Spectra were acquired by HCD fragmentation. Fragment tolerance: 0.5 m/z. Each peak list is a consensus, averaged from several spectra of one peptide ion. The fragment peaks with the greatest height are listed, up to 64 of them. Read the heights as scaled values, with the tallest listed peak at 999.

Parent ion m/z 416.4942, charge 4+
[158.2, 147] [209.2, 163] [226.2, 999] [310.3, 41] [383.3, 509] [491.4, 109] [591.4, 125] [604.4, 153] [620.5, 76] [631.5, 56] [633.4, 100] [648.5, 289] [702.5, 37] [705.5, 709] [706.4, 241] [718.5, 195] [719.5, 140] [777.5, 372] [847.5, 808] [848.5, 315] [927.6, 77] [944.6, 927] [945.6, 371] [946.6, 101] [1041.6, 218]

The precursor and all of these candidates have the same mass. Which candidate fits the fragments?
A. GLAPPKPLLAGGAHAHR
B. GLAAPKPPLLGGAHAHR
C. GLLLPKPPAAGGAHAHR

C, that is, GLLLPKPPAAGGAHAHR.

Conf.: very high
Fragment matches:
- y1-NH3+, 158.2
- y3+, 383.3
- y5+, 591.4
- b6-H2O+, 604.4
- y6-NH3+, 631.5
- y6+, 648.5
- b7-NH3+, 702.5
- y7+, 705.5
- y7+ isotope, 706.4
- y9+, 847.5
- y9+ isotope, 848.5
- y10-NH3+, 927.6
- y10+, 944.6
- y10+ isotope, 945.6
- y11+, 1041.6